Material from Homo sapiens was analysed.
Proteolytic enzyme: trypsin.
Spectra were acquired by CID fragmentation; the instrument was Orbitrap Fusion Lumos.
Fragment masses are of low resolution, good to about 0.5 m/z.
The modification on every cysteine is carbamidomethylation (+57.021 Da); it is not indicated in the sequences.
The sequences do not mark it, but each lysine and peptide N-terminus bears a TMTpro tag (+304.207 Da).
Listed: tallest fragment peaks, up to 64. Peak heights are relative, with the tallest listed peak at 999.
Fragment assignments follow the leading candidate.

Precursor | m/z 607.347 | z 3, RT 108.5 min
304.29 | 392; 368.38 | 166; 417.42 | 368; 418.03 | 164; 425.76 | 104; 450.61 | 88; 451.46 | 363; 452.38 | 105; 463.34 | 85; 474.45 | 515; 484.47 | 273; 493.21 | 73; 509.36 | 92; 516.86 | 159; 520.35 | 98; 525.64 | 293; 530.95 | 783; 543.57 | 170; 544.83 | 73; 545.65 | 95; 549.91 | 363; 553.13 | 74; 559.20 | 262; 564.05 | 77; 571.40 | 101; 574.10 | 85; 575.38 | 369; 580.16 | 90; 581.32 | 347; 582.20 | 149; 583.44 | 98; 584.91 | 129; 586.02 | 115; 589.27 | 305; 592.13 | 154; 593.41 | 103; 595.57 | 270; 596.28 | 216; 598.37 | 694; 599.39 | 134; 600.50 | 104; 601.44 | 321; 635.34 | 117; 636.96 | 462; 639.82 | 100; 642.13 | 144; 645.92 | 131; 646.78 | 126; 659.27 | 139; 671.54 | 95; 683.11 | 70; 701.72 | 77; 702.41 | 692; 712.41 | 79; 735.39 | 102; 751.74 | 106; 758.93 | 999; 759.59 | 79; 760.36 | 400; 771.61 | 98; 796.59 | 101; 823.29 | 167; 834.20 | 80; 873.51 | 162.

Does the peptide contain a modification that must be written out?
No modification to report.

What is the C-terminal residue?
Arginine [R].

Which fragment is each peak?
ion	m/z
y2	304.29
y3	417.42
b7++	474.45
b8++	530.95
y9++	543.57
b9++	581.32
p-H2O+++	601.44
b10-H2O++	636.96
b10++	645.92
y5	659.27
b11++	702.41
b5	735.39
b12++	758.93
y6	760.36
y7	873.51

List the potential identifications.
AACGAVLLTELLER [99%]

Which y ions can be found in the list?
y2, y3, y5, y6, y7 and y9.

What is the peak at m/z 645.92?
It is b10++ at m/z 645.92: the first 10 residues (AACGAVLLTE), charge 2+.

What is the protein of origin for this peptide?
Solute carrier family 15 member 4 (SLC15A4, Q8N697), residues 35 to 48.